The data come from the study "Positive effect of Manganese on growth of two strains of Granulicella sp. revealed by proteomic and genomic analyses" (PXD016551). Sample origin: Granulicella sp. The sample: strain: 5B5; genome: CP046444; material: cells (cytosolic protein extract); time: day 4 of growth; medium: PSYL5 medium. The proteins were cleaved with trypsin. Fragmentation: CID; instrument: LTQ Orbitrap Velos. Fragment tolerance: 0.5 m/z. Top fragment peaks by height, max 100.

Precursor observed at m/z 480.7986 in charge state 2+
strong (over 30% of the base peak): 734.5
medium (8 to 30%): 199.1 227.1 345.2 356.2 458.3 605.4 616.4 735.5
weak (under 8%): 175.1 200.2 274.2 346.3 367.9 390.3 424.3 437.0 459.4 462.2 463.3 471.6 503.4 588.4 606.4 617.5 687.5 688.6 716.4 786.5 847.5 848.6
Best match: ILEFLAVR - 99%
Mods: none
Elemental formula: C46H77N11O11
Explained intensity: 95%
Backbone bonds with an ion: 7 of 7
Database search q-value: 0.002
Residues whose order the peaks leave open: none
Ion assignments: {"y1": 175.1, "a2": 199.1, "b2": 227.1, "y2": 274.2, "y3": 345.2, "b3": 356.2, "y7++": 424.3, "y4": 458.3, "y4 iso1": 459.4, "b4": 503.4, "y5": 605.4, "y5 iso1": 606.4, "b5": 616.4, "b5 iso1": 617.5, "b6": 687.5, "b6 iso1": 688.6, "y6-H2O": 716.4, "y6": 734.5, "y6 iso1": 735.5, "b7": 786.5, "y7": 847.5, "y7 iso1": 848.6}